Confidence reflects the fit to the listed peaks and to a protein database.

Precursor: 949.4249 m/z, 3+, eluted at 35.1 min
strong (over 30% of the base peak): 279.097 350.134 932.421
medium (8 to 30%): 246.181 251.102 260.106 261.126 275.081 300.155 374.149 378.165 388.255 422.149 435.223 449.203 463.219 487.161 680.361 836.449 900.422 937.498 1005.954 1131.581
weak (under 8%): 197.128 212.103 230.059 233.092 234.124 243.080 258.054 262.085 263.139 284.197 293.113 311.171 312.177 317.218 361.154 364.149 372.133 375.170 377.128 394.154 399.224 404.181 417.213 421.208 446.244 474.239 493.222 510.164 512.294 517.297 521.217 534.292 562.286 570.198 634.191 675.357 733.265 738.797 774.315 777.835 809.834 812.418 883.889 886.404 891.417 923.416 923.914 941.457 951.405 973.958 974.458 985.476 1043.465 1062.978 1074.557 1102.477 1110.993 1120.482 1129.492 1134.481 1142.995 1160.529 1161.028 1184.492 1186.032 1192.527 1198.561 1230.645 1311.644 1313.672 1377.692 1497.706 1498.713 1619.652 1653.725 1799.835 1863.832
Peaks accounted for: y2 at 246.18, y3 at 317.22, y4 at 388.26, y5 at 517.30, y6 at 680.36, y8 at 836.45, y9 at 937.50, y10 at 1074.56, y11 at 1131.58, y12 at 1230.65, y13 at 1377.69, y16++ at 883.89, y17 at 1863.83, y17++ at 932.42, y18++ at 1005.95, y19++ at 1062.98, y20++ at 1143.00, y21++ at 1192.53, b2 at 279.10, b3 at 350.13, b4 at 463.22, b5 at 562.29, y17-CH4SO at 1799.84, y17-CH4SO++ at 900.42, y17-H2O++ at 923.42, y17-NH3++ at 923.91, y18-CH4SO++ at 973.96, y20-CH4SO++ at 1110.99, y20-NH3++ at 1134.48, y21-CH4SO++ at 1160.53, a2 at 251.10, a4 at 435.22, a5 at 534.29, int PN at 212.10, int VC(cam) at 260.11, int VY at 263.14, int C(cam)N at 275.08, int AIV at 284.20, int YE at 293.11, int DAI at 300.16, int YEA at 364.15, int PNC(cam) at 372.13, int VC(cam)N at 374.15, int DAIV at 399.22, int TGVY at 421.21, int C(cam)NF at 422.15, int GVYE at 449.20, int PNC(cam)D at 487.16, int VC(cam)NF at 521.22, int PNC(cam)DM(ox) at 634.19, int PNC(cam)DM(ox)V at 733.27, y18-CH4SO++ isotope at 974.46, y21-CH4SO++ isotope at 1161.03
Matches:
#1 YDAIVC(cam)NFPNC(cam)DM(ox)VGHTGVYEAAVK (confidence 99%)
Chemical formula: C123H184N32O40S3 | Precursor mass error: +0.7 ppm | Backbone bonds with an ion: 19 of 24
Likely interfering peptide: IM(ox)NVLGDAIDEC(cam)GEIGAEEHYSIHR [z=3] - b2 at 261.13, y2 at 312.18, b3 at 375.17, b4 at 474.24, y4 at 512.29, y5 at 675.36, y6 at 812.42, y7 at 941.46, y10 at 1198.56, y11 at 1311.64, y13 at 1497.71

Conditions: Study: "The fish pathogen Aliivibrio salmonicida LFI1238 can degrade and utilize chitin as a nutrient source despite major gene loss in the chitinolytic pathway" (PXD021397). The sample was prepared from Aliivibrio salmonicida LFI1238. Sample conditions: strain: LFI1238; medium: minimal medium with 1% beta-chitin as sole carbon source; time: mid-exponential phase. Protein digestion was performed with trypsin. Acquired on Q Exactive with HCD.